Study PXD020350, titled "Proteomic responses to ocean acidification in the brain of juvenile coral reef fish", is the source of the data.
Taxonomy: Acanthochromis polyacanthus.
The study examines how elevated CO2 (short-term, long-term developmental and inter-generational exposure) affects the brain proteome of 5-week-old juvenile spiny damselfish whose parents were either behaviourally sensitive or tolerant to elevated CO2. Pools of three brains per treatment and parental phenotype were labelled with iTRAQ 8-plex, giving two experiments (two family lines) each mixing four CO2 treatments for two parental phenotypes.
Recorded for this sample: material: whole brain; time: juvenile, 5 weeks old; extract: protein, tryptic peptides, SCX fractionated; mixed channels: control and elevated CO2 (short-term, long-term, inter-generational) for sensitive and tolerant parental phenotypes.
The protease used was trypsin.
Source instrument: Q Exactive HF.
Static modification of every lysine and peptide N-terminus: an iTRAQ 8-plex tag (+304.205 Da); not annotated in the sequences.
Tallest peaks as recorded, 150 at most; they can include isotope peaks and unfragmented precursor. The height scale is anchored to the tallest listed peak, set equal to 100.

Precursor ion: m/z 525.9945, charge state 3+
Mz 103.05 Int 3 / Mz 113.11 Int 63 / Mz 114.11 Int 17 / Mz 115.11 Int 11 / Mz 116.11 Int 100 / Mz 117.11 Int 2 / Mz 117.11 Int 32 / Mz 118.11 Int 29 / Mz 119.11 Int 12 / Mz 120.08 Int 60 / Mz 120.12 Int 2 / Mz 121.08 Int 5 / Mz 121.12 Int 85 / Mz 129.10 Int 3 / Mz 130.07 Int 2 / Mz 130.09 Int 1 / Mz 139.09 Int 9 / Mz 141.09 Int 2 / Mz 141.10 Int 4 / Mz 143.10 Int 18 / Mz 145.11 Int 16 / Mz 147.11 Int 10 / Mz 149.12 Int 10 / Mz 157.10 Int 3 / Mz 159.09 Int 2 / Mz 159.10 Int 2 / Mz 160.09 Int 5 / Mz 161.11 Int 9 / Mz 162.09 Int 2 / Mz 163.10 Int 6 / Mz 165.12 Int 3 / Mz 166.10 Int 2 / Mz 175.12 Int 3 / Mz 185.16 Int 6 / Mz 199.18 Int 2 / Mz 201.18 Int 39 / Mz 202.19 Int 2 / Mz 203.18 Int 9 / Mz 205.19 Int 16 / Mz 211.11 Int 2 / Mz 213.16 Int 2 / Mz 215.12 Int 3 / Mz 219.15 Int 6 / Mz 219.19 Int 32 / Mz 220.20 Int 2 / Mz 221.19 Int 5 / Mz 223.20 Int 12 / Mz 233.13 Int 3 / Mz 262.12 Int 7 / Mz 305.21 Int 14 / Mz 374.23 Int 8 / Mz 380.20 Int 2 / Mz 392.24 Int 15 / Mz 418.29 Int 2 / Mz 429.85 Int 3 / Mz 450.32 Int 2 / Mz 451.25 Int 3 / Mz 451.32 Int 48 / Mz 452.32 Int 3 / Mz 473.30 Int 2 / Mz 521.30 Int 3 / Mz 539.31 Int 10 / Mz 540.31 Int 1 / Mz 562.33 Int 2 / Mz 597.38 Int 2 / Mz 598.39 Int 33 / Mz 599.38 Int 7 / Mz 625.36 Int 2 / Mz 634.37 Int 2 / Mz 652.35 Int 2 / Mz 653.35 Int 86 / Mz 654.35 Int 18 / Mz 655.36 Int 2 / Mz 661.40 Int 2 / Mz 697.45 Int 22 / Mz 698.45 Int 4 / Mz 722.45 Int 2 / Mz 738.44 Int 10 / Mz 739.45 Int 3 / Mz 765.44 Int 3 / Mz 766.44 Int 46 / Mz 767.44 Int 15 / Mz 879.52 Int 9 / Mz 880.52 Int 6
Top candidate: SFNLIVFK
Certainty: very strong, 99%
Calculated mass: 1574.9646 Da; Share of listed intensity explained: 67%; Observed mass: 1574.962 Da
Peak labels: 113.11 (reporter) | 114.11 (reporter) | 115.11 (reporter) | 116.11 (reporter) | 117.11 (reporter) | 117.11 (reporter) | 118.11 (reporter) | 119.11 (reporter) | 120.12 (reporter) | 121.12 (reporter) | 185.16 (internal IV-CO) | 213.16 (internal IV) | 262.12 (internal FN) | 305.21 (tag ion) | 392.24 (b(1)) | 451.32 (y(1)) | 452.32 (y(1)+i) | 521.30 (b(2)-H2O) | 539.31 (b(2)) | 540.31 (b(2)+i) | 598.39 (y(2)) | 625.36 (a(3)) | 653.35 (b(3)) | 654.35 (b(3)+i) | 655.36 (b(3)+2i) | 697.45 (y(3)) | 698.45 (y(3)+i) | 738.44 (a(4)) | 739.45 (a(4)+i) | 766.44 (b(4)) | 767.44 (b(4)+i) | 879.52 (b(5)) | 880.52 (b(5)+i)